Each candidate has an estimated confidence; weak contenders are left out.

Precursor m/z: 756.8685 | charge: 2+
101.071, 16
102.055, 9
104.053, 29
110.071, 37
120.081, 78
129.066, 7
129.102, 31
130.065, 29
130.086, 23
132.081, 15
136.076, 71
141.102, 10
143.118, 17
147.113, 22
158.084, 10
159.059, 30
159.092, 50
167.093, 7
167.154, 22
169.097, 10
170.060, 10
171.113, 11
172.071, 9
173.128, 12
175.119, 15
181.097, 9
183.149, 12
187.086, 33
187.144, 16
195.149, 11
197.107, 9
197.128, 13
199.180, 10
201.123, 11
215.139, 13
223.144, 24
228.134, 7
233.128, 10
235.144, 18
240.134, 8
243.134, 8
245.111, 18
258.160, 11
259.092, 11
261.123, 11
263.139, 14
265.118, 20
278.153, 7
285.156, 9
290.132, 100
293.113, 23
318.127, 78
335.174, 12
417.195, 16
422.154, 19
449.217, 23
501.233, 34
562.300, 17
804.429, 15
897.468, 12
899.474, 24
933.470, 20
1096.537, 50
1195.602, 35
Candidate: MWVYEEIINGMK
Probability: 99%
Mods: none
Elemental formula: C69H105N15O19S2
Calculated mass: 1511.7153 Da
Bond coverage: 9 of 11
Protein match: Glycerol-3-phosphate dehydrogenase [NAD(+)] (Bm13970, A0A1I9G4K6)
Location: 60-71
Neutral mass: 1511.722 Da
Order not shown by the fragments: M1-W2, E6-I7
Interpreted peaks: 290.13 [a2], 318.13 [b2], 136.08 [imm. Y], 159.09 [imm. W], 1096.54 [y9], 1195.60 [y10], 129.10 [y1-H2O], 104.05 [imm. M], 449.22 [y4], 130.09 [y1-NH3], 293.11 [int(YE)], 147.11 [y1], 265.12 [int(YE-CO)], 933.47 [y8], 422.15 [int(YEE)], 235.14 [int(VY-CO)], 562.30 [y5], 417.20 [b3], 804.43 [y7], 263.14 [int(VY)], 215.14 [int(EI-CO)], 335.17 [y3], 259.09 [int(EE)], 261.12 [y2-NH3], 172.07 [int(NG)], 102.06 [imm. E], 285.16 [int(ING)], 243.13 [int(EI)], 228.13 [int(IN)], 278.15 [y2]

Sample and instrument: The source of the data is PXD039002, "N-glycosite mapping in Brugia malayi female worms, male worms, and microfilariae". The sample was obtained from Brugia malayi. Recorded for this sample: material: microfilariae; time: microfilariae; treatment: PNGase F deglycosylation in 18O water; extract: total tryptic peptides (no enrichment). enzyme=trypsin. The instrument in this experiment was Q Exactive; ions were fragmented by HCD.